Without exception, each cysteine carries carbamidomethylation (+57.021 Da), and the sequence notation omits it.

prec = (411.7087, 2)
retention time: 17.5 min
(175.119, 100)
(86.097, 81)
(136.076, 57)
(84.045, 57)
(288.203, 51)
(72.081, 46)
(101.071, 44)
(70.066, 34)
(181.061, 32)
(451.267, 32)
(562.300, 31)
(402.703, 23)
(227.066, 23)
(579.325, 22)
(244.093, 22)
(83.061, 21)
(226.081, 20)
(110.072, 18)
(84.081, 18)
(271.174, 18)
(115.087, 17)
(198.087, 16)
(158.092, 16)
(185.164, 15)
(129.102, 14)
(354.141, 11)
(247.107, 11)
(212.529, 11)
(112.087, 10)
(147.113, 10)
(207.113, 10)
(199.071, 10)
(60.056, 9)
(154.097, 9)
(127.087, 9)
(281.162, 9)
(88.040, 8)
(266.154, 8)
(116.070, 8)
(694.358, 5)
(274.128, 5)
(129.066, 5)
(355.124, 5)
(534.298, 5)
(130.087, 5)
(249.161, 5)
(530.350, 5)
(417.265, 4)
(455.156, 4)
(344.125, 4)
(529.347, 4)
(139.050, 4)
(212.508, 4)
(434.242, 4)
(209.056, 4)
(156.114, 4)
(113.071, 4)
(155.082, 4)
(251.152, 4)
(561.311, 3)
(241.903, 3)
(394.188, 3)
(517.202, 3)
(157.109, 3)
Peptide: GADFEKR
Assignment confidence: more likely than not
Precursor neutral mass: 821.403 Da
Fragment matches: y1 at 175.119, imm. E-H2O at 84.045, a2 at 101.071, y4-NH3 at 562.300, precursor-H2O 2+ at 402.703, y4 at 579.325, b3 at 244.093, b3-H2O at 226.081, imm. K-NH3 at 84.081, y1-NH3 at 158.092, imm. R-NH3 at 112.087, y4-H2O 2+ at 281.162, imm. D at 88.040, y5 at 694.358, b2 at 129.066, y4-H2O at 561.311, y1-H2O at 157.109

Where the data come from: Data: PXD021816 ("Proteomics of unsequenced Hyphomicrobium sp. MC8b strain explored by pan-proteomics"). Sampled organism(s): Hyphomicrobium sp. MC8b. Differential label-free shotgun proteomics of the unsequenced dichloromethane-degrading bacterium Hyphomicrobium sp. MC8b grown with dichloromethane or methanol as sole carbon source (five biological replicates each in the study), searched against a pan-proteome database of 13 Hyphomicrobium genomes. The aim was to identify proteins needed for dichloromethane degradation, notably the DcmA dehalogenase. Recorded for this sample: strain: MC8b; material: cells; medium: mineral minimal medium; time: exponential phase; genome: PRJEB40967. Peptides were produced with trypsin as the protease. Acquired on Q Exactive HF.